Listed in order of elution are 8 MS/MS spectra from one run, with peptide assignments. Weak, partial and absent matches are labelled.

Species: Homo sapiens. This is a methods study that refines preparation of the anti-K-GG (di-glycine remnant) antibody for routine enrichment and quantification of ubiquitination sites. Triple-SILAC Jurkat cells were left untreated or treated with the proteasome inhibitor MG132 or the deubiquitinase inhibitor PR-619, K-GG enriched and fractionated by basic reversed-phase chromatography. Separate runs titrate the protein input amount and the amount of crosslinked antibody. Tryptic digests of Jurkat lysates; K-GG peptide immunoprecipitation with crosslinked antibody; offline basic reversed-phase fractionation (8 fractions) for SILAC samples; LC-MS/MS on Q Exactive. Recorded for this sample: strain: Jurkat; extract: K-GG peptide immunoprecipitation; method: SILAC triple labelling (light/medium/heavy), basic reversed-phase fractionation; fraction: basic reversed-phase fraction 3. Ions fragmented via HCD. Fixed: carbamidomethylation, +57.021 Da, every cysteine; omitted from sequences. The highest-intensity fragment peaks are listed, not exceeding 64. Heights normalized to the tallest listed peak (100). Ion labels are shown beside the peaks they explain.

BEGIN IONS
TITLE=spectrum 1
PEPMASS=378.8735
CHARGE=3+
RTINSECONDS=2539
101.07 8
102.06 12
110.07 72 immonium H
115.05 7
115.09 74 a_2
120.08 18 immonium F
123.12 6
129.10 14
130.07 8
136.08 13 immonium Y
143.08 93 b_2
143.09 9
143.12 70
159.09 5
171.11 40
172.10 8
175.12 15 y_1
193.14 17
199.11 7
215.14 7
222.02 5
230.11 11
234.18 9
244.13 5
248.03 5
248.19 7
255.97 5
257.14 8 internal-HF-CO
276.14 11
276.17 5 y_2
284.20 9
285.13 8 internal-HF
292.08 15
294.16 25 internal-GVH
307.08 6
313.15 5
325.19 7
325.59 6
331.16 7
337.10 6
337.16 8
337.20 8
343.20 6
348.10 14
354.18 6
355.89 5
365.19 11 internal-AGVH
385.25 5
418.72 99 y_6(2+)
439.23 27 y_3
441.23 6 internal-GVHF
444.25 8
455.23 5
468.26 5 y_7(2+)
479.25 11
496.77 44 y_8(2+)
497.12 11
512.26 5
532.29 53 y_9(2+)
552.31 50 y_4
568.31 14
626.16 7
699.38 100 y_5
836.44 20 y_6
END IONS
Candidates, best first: {"AAGVHFIYTR": "high, 99%"}

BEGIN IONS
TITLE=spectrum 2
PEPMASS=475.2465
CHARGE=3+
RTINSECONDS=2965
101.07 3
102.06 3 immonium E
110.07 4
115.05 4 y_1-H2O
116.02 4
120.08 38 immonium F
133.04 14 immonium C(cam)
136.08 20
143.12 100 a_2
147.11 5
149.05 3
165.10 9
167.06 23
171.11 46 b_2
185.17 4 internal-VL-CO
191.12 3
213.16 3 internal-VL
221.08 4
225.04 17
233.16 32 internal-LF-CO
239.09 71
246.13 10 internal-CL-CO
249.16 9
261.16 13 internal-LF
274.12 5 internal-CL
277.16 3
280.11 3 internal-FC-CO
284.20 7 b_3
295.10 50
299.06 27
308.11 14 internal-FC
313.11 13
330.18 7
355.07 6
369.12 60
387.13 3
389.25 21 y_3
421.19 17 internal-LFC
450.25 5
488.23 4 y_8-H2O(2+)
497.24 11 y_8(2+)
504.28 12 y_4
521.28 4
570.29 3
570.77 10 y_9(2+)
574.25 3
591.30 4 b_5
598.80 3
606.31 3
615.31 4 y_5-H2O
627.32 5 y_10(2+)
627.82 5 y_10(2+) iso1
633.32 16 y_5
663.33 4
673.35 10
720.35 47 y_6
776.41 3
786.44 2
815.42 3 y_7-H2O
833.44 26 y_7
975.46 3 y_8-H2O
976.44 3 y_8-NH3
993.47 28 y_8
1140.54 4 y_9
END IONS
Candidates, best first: {"AVLFCLSEDKKN": "high, 99%"}

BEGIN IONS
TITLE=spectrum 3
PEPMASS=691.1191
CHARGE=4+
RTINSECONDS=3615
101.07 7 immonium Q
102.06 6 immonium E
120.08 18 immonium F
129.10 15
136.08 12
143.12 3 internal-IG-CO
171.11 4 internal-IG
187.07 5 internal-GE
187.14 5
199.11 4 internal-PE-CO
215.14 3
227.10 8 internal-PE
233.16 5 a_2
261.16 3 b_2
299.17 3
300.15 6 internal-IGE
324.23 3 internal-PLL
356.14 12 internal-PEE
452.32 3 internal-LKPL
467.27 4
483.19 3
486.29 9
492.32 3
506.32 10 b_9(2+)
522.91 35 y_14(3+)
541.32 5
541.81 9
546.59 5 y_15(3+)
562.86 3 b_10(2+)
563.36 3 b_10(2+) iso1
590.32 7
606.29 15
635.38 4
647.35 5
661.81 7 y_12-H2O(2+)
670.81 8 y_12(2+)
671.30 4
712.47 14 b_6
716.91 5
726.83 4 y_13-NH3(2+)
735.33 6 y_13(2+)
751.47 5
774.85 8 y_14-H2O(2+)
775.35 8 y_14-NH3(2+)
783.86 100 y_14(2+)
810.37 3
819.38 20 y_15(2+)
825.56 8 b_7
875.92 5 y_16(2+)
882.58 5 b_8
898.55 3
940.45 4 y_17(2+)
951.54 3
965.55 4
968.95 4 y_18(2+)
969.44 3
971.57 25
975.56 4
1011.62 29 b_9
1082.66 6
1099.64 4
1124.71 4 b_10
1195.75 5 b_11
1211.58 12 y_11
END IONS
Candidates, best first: {"FLKPLLIGELAPEEPSQDHGKN(+0.98)SKI": "low, 50%", "FLKPLLIGELAPEEPSQ(+0.98)DHGKNSKI": "low, 40%"}
Same sequence; the site is what is uncertain.

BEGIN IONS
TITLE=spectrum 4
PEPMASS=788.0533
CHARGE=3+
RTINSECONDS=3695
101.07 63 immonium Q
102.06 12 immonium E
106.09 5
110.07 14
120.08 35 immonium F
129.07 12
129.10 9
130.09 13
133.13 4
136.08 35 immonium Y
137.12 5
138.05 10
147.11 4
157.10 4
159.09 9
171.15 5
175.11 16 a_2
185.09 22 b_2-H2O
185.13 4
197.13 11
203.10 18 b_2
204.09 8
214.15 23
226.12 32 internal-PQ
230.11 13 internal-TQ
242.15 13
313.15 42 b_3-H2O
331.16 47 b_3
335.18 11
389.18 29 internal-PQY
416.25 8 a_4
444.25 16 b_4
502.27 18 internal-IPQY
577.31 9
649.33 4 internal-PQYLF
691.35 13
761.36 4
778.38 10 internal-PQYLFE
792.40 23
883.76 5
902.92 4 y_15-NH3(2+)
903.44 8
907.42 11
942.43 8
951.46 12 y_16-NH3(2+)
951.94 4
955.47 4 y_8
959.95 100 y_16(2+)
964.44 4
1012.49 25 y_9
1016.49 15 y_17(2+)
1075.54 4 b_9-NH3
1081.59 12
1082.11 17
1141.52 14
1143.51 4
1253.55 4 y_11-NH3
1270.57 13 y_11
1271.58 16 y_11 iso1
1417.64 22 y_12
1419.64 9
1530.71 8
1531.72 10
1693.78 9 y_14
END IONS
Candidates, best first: {"TTQIPQYLFEEGYTN(+0.98)KGMKI": "low, 60%"}

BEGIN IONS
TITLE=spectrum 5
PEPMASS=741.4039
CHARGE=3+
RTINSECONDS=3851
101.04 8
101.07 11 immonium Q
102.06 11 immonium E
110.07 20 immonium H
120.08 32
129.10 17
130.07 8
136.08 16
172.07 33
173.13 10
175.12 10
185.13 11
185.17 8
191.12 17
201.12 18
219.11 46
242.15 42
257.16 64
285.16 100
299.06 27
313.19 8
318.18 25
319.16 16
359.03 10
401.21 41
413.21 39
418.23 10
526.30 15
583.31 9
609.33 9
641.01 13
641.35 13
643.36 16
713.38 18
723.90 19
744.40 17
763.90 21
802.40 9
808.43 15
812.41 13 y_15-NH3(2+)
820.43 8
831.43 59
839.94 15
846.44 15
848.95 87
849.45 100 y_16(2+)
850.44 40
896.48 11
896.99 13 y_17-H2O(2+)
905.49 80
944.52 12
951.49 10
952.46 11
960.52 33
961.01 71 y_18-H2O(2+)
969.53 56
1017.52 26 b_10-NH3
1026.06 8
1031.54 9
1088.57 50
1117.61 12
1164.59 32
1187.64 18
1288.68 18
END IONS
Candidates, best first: {"(+42.01)-GAIQLGITHTVGSLSTKPERD": "low, 60%"}

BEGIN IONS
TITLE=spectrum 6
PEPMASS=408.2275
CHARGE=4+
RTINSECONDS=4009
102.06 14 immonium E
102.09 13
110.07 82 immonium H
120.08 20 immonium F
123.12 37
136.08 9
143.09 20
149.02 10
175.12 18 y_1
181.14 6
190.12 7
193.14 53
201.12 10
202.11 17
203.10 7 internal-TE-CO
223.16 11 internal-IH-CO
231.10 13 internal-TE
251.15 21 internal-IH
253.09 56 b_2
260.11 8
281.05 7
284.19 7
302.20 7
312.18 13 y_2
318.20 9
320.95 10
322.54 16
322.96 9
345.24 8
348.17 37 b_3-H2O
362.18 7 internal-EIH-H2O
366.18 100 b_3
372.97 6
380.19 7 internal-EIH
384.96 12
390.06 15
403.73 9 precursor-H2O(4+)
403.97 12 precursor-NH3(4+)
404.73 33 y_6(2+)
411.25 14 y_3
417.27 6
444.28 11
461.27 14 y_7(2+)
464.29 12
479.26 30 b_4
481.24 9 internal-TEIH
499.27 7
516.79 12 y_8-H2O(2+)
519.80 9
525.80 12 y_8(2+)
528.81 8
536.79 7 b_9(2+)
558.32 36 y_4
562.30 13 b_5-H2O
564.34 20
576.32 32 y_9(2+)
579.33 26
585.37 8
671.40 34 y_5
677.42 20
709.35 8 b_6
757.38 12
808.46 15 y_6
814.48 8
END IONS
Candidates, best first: {"HDILTEIHLFVHR": "high, 99%"}

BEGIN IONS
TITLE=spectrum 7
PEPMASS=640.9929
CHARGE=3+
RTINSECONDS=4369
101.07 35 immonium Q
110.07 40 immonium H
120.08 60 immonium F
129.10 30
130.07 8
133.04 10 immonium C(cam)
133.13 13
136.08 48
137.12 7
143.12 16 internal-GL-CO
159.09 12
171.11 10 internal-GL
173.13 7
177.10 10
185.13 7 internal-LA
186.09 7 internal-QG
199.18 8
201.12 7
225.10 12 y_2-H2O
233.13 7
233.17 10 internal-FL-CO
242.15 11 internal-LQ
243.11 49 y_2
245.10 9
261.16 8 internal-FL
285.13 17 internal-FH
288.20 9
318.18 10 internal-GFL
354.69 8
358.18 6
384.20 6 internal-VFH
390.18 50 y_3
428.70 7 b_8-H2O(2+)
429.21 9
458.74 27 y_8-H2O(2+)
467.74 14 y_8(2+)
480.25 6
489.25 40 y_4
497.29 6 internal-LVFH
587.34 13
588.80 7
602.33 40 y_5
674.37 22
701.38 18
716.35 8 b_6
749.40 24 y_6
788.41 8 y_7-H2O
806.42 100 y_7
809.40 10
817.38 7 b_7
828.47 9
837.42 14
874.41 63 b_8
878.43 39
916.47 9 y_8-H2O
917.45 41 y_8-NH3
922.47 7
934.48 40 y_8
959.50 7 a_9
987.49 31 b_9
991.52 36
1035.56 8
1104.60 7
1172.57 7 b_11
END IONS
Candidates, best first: {"KLADQCTGLQGFLVFHS": "high, 99%"}

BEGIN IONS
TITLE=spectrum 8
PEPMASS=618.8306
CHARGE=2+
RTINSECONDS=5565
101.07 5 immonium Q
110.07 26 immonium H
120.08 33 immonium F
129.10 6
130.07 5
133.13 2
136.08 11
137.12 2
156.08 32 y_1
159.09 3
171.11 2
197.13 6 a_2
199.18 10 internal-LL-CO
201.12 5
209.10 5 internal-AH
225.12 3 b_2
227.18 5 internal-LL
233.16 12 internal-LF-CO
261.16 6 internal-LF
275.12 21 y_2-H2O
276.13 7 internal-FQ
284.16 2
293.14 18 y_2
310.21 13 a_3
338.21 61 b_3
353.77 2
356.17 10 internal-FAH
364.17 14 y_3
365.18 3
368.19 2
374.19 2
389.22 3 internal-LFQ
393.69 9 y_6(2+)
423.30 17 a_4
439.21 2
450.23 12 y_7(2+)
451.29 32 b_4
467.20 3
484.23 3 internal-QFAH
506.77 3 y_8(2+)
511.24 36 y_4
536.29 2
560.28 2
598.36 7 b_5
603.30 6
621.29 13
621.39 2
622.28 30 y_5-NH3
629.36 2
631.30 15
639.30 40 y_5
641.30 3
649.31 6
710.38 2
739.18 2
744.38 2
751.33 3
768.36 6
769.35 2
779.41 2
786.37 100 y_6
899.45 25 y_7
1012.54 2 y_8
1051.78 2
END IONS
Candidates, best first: {"(-17.03)-QLLLFQFAHH": "high, 99%"}